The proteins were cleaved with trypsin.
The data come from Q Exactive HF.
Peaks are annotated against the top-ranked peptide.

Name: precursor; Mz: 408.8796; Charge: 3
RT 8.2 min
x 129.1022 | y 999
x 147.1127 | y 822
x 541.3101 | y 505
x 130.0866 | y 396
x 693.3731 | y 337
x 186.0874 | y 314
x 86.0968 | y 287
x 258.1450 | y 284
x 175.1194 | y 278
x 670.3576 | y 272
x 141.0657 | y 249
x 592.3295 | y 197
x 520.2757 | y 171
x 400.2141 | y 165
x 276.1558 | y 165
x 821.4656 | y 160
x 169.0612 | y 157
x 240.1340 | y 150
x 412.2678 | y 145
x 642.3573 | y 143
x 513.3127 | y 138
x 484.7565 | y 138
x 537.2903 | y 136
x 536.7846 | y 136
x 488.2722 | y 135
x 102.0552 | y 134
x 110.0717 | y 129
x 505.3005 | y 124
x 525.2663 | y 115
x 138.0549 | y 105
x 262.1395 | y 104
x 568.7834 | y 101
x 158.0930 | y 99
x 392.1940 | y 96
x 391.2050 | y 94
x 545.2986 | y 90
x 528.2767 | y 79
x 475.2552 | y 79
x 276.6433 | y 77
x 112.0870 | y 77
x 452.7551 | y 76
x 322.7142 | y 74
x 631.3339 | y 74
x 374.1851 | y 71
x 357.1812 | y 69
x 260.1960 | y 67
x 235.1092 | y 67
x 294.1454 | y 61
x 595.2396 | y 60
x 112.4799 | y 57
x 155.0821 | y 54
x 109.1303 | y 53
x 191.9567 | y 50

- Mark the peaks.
  129.1022: y1-H2O, 147.1127: y1, 130.0866: y1-NH3, 693.3731: y7, 186.0874: b2, 86.0968: immonium L/I, 592.3295: y6, 520.2757: y10 2+, 821.4656: y8, 169.0612: b2-NH3, 484.7565: y9 2+, 488.2722: y5-NH3, 505.3005: y5, 568.7834: y11-NH3 2+, 158.0930: a2, 452.7551: y9-CH4SO 2+, 260.1960: y2

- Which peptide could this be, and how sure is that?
  ANAM(+15.99)KTSGSTIK
P(correct): 0.99

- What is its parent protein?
  ATP synthase F(1) complex subunit epsilon, mitochondrial (ATP5F1E, P05632), residues 33 to 44; the same sequence is also encoded elsewhere (other genes: 1).

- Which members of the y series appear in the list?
  y1, y2, y5, y6, y7, y8, y9 and y10.

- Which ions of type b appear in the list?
  b2.